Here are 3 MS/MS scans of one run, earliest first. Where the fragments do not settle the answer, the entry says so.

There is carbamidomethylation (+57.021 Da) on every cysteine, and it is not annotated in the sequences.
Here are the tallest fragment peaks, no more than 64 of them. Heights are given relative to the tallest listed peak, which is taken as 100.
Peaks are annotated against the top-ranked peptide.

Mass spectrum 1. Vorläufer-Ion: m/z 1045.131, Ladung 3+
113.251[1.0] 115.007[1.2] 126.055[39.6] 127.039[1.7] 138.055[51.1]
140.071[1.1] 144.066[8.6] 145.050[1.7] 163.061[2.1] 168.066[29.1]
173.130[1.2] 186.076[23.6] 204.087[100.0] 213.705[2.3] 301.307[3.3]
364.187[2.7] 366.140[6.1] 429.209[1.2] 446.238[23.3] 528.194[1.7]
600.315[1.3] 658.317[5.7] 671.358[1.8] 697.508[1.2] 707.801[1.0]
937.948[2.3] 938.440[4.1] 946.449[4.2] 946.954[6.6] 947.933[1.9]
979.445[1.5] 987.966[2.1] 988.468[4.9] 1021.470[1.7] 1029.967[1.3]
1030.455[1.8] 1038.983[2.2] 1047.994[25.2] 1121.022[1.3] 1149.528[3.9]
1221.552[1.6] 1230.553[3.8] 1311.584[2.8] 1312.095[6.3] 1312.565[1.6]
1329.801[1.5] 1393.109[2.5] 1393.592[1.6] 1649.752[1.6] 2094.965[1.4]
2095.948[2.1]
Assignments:
446.238  y4
658.317  y6 +PD
979.445  y9 +TGY
1221.552  y11 +NQ
364.187  b3 +TVY
600.315  b5 +VH
671.358  b6 +A
429.209  y4-NH3
173.130  a2
138.055  oxonium HexNAc fragment
144.066  oxonium HexNAc fragment
168.066  oxonium HexNAc-2H2O
186.076  oxonium HexNAc-H2O
204.087  oxonium HexNAc
366.140  oxonium HexHexNAc
528.194  oxonium Hex2HexNAc
946.449  Y0(2+)
1047.994  Y1(2+)
1121.022  Y1+Fuc(2+)
1149.528  Y2(2+)
1230.553  Y3(2+)
1311.584  Y4(2+)
2094.965  Y1
946.954  Y0(2+) 13C
1312.095  Y4(2+) 13C
Peptide call: TVYVHANQTGYPDPSSR carrying about 1241 Da of N-glycan of unsettled composition (90%)

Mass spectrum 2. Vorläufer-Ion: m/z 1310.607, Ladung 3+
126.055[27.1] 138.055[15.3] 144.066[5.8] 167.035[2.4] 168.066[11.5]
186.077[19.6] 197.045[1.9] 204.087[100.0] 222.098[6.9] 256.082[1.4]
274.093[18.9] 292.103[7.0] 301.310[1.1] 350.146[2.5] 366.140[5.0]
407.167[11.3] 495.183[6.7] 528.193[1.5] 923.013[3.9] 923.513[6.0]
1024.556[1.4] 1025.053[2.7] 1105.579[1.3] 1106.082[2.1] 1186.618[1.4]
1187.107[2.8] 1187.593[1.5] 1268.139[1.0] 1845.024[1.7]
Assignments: no ion series assigned
Peptide call: unknown

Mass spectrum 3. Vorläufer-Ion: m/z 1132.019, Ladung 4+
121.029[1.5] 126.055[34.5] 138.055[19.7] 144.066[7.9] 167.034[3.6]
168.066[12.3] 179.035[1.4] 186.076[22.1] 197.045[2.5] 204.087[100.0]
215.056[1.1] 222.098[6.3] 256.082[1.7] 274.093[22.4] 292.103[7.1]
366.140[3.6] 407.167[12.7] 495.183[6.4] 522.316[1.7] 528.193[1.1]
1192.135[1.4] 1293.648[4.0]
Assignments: no ion series assigned
Peptide call: none found

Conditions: Organism: Homo sapiens. Sample details: material: articular cartilage; clinical group: normal (Collins grade 0-1); treatment: no treatment; time: 21 days culture; medium: low-glucose phenol red-free DMEM. Proteins were proteolysed with trypsin. Spectra were acquired by HCD fragmentation; the instrument was Q Exactive HF-X.